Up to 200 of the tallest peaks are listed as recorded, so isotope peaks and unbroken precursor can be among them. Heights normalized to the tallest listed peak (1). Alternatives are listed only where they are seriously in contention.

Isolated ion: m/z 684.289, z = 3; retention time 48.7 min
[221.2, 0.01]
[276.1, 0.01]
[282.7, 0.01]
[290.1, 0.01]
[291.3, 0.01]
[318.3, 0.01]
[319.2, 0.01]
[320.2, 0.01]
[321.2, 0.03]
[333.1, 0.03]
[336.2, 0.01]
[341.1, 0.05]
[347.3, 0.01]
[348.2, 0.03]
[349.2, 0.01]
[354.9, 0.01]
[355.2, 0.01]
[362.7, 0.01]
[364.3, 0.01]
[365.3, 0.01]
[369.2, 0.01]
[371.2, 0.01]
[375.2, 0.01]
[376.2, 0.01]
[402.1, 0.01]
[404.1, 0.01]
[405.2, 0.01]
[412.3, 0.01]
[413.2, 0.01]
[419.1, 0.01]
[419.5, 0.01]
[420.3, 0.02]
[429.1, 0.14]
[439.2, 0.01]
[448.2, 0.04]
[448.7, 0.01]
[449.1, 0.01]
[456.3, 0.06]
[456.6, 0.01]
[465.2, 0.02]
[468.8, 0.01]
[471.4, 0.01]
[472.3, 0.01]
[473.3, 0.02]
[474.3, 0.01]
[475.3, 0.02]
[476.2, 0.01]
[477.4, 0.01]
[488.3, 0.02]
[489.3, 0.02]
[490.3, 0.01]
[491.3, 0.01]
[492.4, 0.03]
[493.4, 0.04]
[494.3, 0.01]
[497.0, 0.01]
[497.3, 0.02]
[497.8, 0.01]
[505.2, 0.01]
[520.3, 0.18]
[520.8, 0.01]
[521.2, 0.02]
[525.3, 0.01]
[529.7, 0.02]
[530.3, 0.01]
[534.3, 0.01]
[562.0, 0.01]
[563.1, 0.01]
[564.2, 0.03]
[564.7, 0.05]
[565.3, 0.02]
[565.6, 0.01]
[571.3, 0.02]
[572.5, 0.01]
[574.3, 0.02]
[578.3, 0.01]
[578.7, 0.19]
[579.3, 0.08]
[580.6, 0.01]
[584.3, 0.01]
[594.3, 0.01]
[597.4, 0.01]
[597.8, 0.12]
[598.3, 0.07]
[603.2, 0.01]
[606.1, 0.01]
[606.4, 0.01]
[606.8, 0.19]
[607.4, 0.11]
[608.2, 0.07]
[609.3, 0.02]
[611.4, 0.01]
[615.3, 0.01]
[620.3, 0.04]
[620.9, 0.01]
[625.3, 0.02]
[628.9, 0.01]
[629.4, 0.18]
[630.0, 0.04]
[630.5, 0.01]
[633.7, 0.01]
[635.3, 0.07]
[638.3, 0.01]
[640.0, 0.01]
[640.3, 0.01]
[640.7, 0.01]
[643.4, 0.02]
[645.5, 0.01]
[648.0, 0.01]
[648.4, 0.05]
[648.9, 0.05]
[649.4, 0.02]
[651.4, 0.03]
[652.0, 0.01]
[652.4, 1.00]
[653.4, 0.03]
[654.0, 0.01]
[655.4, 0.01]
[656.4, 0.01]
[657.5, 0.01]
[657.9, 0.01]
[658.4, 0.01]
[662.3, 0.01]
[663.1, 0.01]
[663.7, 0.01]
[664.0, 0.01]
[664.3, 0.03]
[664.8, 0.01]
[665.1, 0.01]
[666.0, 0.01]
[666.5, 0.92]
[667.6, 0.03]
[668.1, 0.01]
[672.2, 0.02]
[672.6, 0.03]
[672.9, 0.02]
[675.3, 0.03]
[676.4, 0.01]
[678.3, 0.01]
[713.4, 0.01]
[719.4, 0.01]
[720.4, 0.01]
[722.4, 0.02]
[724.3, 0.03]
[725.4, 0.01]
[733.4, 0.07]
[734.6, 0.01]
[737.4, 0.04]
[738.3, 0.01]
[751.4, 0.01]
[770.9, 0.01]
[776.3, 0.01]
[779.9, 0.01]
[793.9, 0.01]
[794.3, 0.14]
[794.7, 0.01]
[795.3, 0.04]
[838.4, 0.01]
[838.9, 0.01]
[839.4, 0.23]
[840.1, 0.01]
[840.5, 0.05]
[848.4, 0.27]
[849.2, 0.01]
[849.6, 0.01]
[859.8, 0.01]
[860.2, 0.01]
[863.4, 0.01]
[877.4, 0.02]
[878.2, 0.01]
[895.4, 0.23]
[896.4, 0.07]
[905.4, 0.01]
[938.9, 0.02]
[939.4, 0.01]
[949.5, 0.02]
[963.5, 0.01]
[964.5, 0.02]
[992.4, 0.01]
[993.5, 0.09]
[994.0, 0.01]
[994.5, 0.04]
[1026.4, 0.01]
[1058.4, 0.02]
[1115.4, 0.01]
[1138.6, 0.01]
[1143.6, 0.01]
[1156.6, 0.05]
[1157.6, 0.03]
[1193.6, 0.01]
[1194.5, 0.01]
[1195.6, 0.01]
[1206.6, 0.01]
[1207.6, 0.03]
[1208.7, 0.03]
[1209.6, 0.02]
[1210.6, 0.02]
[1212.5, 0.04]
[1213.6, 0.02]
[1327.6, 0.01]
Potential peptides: {"[TMTpro]-C[Carbamidomethyl]VC[Carbamidomethyl]DPGYTGEDC[Carbamidomethyl]GTR": 0.99}
PTMs: a TMTpro tag on the N-terminus, carbamidomethylation on C1, carbamidomethylation on C3 and carbamidomethylation on C12
Matched intensity: 28%
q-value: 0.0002
Source protein: Tenascin-X (TNXB, P22105)
Species: Homo sapiens
Measured neutral mass: 2049.845 Da
Order taken from the database: V2-C3, P5-G6, G13-T14
Annotation: y3 (333.1), y8++ (448.2), b1 (465.2), y4-H2O (475.3), y4 (493.4), y4 isotope (494.3), b7++ (578.7), y11-H2O++ (597.8), y11++ (606.8), b8-H2O++ (620.3), b8++ (629.4), y12++ (664.3), b10++ (722.4), b3 (724.3), b3 isotope (725.4), y6 (737.4), y6 isotope (738.3), y7 (794.3), b4 (839.4), y8 (895.4), y8 isotope (896.4), b14++ (938.9), b6 (993.5), b7 (1156.6), b7 isotope (1157.6), y11 (1212.5), y11 isotope (1213.6)

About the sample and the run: The sample comes from Homo sapiens. Recorded for this sample: material: cultured cells; extract: OOPS interface (RNA-bound proteins); mixed conditions: mesothelioma patient-derived cell lines 7T, 8T, 13T and healthy primary control cells. Digested with trypsin. Fragment spectra were generated by CID and measured on Orbitrap Fusion Lumos. Expect fragment mass errors of up to 0.5 m/z.